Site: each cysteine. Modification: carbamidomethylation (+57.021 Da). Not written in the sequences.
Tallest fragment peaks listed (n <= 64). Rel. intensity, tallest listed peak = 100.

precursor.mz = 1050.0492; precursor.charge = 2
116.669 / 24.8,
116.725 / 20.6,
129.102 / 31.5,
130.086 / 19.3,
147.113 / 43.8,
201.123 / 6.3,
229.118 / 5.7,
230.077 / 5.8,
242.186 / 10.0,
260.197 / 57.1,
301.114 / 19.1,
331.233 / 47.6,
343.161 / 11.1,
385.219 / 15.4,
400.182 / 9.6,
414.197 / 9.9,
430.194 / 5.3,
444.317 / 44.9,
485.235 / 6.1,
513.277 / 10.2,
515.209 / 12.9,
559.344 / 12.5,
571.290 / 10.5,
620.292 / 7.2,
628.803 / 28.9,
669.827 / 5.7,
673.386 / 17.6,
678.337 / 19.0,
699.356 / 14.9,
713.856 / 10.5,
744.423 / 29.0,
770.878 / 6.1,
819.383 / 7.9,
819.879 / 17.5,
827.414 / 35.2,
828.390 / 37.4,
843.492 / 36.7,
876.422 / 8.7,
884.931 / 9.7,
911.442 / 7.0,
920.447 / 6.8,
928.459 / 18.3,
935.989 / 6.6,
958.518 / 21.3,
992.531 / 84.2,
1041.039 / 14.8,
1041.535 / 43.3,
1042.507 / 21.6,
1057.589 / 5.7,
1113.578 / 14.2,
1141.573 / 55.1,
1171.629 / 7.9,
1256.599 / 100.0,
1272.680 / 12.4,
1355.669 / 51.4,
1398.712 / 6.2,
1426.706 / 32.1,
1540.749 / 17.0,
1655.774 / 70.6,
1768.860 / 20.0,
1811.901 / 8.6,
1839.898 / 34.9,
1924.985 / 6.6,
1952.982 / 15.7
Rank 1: DLRQWQTNVDVANDLALK
Chance of being right: 99%
Modifications: none
Theoretical neutral mass: 2098.0807 Da
Matched intensity: 95%
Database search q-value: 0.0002
Source protein: Dystrophin (DMD, P11532)
Location: 2629-2646
Precursor neutral mass: 2098.084 Da
Ions assigned: 129.102 y1-H2O | 130.086 y1-NH3 | 147.113 y1 | 201.123 a2 | 229.118 b2 | 230.077 ND internal | 242.186 y2-H2O | 260.197 y2 | 301.114 AND internal | 331.233 y3 | 343.161 NDL internal | 385.219 b3 | 400.182 DVAN internal | 414.197 ANDL internal | 430.194 TNVD internal | 444.317 y4 | 513.277 b4 | 559.344 y5 | 571.290 b9^2+ | 620.292 b10-NH3^2+ | 628.803 b10^2+ | 669.827 b11-NH3^2+ | 673.386 y6 | 678.337 b11^2+ | 699.356 b5 | 713.856 b12^2+ | 744.423 y7 | 770.878 b13^2+ | 819.383 b14-H2O^2+ | 819.879 b14-NH3^2+ | 827.414 b6 | 828.390 b14^2+ | 843.492 y8 | 876.422 b15-NH3^2+ | 884.931 b15^2+ | 911.442 b7-NH3 | 920.447 b16^2+ | 928.459 b7 | 935.989 y16^2+ | 958.518 y9 | 992.531 y17^2+ | 1041.039 precursor-H2O^2+ | 1041.535 precursor-NH3^2+ | 1042.507 b8 | 1057.589 y10 | 1113.578 a9 | 1141.573 b9 | 1171.629 y11 | 1256.599 b10 | 1272.680 y12 | 1355.669 b11 | 1398.712 a12 | 1426.706 b12 | 1540.749 b13 | 1655.774 b14 | 1768.860 b15 | 1811.901 a16 | 1839.898 b16 | 1924.985 a17 | 1952.982 b17

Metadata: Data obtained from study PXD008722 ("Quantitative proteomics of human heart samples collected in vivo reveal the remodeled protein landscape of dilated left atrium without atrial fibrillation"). The specimen is from Homo sapiens. Sample conditions: material: right atrium biopsy; clinical group: mitral valve regurgitation; fraction: 9. Digestion was done with trypsin. Instrument: Q Exactive; fragmentation: HCD.